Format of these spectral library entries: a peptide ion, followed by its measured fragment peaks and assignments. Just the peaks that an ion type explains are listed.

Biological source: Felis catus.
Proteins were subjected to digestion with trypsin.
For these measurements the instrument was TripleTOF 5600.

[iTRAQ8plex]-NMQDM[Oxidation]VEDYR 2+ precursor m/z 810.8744
175.118 / 109 = y1
338.185 / 999 = y2
419.256 / 270 = b1
453.212 / 109 = y3
522.294 / 63 = a2
550.306 / 101 = b2
664.304 / 80 = y5-NH3
678.353 / 117 = b3
793.393 / 164 = b4
828.350 / 62 = y6
879.394 / 132 = y7-CH4SO
1039.484 / 62 = b6
1104.535 / 86 = b7-CH4SO
1283.573 / 166 = b8
1620.741 / 551 = p
Probability correct: 0.90

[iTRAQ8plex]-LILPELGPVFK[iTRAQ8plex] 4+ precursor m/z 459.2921
305.210 / 260 = cleaved tag
340.181 / 140 = internal-LPE
390.299 / 111 = a1
418.292 / 999 = b1
451.317 / 388 = y1
503.388 / 82 = a2
531.371 / 610 = b2
644.456 / 219 = b3
697.449 / 100 = y3
851.521 / 47 = y5
870.547 / 116 = b5
964.601 / 35 = y6
Probability correct: 0.99

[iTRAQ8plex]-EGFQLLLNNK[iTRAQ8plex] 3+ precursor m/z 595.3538
305.216 / 236 = cleaved tag
434.259 / 283 = b1
451.319 / 851 = y1
491.274 / 318 = b2
548.330 / 119 = y2-NH3
565.343 / 212 = y7-NH3^2+
565.371 / 130 = y2
610.348 / 283 = a3
638.339 / 490 = b3
662.384 / 133 = y3-NH3
679.410 / 342 = y3
766.410 / 999 = b4
792.484 / 192 = y4
861.484 / 201 = b5-H2O
879.500 / 330 = b5
992.585 / 121 = b6
Probability correct: 0.99